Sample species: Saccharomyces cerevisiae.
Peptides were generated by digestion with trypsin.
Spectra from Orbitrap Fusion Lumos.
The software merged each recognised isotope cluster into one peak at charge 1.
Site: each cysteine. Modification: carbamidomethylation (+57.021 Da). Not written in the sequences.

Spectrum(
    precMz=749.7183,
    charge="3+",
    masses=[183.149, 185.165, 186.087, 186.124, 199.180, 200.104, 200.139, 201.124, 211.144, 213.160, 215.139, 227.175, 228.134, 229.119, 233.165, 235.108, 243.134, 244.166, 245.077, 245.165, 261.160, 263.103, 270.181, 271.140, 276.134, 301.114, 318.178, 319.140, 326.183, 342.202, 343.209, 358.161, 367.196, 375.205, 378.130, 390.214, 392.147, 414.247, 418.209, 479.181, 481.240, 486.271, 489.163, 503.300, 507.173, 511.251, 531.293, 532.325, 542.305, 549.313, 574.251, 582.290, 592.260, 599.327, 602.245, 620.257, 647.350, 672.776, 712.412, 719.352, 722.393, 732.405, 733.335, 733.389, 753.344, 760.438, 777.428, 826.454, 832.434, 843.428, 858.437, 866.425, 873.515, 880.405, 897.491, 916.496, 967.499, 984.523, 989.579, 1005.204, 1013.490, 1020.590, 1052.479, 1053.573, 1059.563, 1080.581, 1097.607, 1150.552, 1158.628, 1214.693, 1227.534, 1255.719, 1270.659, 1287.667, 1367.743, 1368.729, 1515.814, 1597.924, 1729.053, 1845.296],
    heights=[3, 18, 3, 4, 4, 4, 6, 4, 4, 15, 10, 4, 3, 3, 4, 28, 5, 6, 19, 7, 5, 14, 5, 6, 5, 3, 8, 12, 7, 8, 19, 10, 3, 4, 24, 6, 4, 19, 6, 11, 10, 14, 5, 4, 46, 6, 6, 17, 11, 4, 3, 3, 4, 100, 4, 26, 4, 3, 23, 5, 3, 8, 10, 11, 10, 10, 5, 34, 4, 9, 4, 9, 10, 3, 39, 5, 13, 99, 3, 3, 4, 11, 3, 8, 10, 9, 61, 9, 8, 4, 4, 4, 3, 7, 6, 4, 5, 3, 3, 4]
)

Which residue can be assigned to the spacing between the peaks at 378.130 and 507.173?
Observed 129.043, residue mass 129.043, matched to glutamate (E).

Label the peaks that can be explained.
internal-VL-28: 185.17
internal-AN: 186.09
internal-II-28: 199.18
internal-QA: 200.10
internal-NL-28: 200.14
internal-LS: 201.12
internal-VL: 213.16
internal-EI-28: 215.14
internal-II: 227.18
internal-NL: 228.13
internal-IF-28: 233.17
a2: 235.11
internal-EI: 243.13
internal-DE: 245.08
internal-IF: 261.16
b2: 263.10
internal-GNV: 271.14
internal-FGN: 319.14
y3-17: 326.18
y3: 343.21
internal-DEI: 358.16
b3: 378.13
internal-FDE: 392.15
y4: 414.25
internal-FGNV: 418.21
a4: 479.18
b4-18: 489.16
b4: 507.17
y5: 542.31
y11^2: 549.31
a5: 592.26
y6: 599.33
b5-18: 602.25
b5: 620.26
y13-17^2: 647.35
y7: 712.41
b6: 733.34
y8: 826.45
b7: 880.41
y9: 897.49
y10-17: 967.50
y10: 984.52
y11-17: 1080.58
y11: 1097.61
b10: 1150.55
y14: 1367.74

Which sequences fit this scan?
{"DFDEIIFGNVLSANLGQAPAR": "99%"}

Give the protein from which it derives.
Acetyl-CoA acetyltransferase (ERG10, P41338), residues 50 to 70.

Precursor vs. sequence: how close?
The theoretical value, m/z 749.7183, yields a relative error of 0.0 ppm.

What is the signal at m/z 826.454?
m/z 826.454 is assigned as y8, that is, the last 8 residues (NLGQAPAR), charge 1+.